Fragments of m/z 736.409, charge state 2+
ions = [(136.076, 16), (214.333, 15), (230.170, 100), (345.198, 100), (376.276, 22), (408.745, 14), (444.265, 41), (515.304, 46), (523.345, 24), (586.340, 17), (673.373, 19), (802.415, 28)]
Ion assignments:
230.170 intact tag
345.198 b(1)
376.276 y(1)
444.265 b(2)
515.304 b(3)
523.345 y(2)
586.340 b(4)
673.373 b(5)
802.415 b(6)
Top candidate: [+229.1629]-DVAASEFFK[+229.1629]
Probability correct: 0.99
Modified residues: a TMT 6/10/11-plex tag on the N-terminus and a TMT 6/10/11-plex tag on K9
Theoretical neutral mass: 1470.8124 Da
Share of listed intensity explained: 90%
Backbone bonds with an ion: 8 of 8
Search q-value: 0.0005
From protein: Beta-enolase isoform X1 (eno3, A0AC58IJ50)
Protein positions: 245-253
Protein's organism: Danio rerio
Order taken from the database: none

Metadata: The sample was obtained from Danio rerio. Sample details: material: liver; time: 21 days exposure. The protease used was trypsin. Recorded on Q Exactive.